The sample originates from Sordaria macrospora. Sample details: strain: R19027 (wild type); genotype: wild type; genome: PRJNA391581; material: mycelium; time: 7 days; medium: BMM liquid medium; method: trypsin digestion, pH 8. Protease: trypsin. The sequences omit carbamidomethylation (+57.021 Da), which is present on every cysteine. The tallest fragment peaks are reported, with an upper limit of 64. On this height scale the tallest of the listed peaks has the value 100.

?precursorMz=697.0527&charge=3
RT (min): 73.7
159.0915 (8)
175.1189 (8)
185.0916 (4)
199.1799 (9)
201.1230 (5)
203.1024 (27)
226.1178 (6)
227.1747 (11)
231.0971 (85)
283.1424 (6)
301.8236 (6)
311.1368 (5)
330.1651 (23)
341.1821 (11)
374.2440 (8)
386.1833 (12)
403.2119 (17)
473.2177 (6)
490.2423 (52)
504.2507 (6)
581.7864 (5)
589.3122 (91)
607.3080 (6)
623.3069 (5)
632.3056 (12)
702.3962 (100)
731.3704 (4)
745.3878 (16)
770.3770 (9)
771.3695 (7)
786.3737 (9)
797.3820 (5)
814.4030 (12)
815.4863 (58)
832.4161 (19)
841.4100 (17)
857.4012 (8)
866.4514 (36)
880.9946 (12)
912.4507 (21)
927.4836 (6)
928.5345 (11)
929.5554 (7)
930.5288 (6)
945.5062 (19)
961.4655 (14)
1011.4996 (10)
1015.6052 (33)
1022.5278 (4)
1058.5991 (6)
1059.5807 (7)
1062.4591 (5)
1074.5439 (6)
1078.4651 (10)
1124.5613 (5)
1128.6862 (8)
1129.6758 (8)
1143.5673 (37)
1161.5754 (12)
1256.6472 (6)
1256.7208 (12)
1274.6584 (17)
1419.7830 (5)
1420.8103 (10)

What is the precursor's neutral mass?
A neutral mass of 2088.136 Da follows from (m/z − 1.00728) × 3.

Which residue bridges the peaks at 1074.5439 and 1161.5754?
The gap comes to 87.0315. The residue that fits is serine (S), residue mass 87.0320.

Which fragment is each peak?
mz,ion
175.1189,y1 +R
403.2119,y3 +PM
490.2423,y4 +S
589.3122,y5 +V
702.3962,y6 +I
815.4863,y7 +I
1015.6052,y9 +SL
1128.6862,y10 +I
231.0971,b2 +TE
330.1651,b3 +V
961.4655,b8
1074.5439,b9 +I
1161.5754,b10 +S
1274.6584,b11 +L
386.1833,y3-NH3
473.2177,y4-NH3
1143.5673,b10-H2O
1256.6472,b11-H2O
203.1024,a2
185.0916,int SP
199.1799,int LI-CO
201.1230,int IS
227.1747,int LI
341.1821,int PDK
632.3056,int PDKYQ
745.3878,int PDKYQI

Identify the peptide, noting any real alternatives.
{"TEVPDKYQISLIIVSPMR": "99%"}
Further peaks fit a co-eluting peptide: FKEM(+15.99)DWPGAVAAYSEMIK (3+), giving y5 607.3080, y6 770.3770, y7 841.4100, y8 912.4507, b9 1078.4651